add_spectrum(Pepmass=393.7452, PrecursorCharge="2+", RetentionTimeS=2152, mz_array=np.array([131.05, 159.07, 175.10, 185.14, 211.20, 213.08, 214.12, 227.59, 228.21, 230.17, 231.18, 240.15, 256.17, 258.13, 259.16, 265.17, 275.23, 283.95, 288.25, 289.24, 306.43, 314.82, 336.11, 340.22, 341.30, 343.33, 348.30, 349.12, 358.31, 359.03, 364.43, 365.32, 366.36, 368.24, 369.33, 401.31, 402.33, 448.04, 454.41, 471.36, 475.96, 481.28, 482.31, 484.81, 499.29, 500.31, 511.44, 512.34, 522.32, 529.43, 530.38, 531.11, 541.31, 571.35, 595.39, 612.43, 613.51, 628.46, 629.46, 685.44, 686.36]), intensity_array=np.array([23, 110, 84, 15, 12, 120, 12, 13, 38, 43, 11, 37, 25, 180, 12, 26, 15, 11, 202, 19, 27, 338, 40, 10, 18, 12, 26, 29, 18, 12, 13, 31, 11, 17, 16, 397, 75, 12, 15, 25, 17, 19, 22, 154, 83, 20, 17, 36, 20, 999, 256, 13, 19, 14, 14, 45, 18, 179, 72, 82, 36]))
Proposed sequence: TGVQIIR
Confidence in the match: very high
Alternative assignments: -
PTMs: none
Calculated monoisotopic mass: 785.4759 Da
Precursor mass error: -0.1 ppm
Explained intensity: 79%
Bonds covered: 6 of 6
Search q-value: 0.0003
Observed mass: 785.476 Da
Ion assignments: y4 at 529.43; y3 at 401.31; y5^2 at 314.82; y4 13C at 530.38; y2 at 288.25; b3 at 258.13; y5 at 628.46; b2 at 159.07; y1 at 175.10; b5 at 499.29; y6 at 685.44; y3 13C at 402.33; y5 13C at 629.46; b6 at 612.43; a3 at 230.17; b3-H2O at 240.15; y4-NH3 at 512.34; y6 13C at 686.36; y4^2 at 265.17; a5 at 471.36; a2 at 131.05; b5-NH3 at 482.31; b5 13C at 500.31; b6 13C at 613.51

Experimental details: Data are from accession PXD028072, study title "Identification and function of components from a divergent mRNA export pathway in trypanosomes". Sample species: Trypanosoma cruzi Dm28c. Recorded for this sample: strain: Dm28c; genotype: wild type. The protease here was trypsin. Instrument used: LTQ Orbitrap XL ETD. MS2 resolution: low (0.5 m/z tolerance).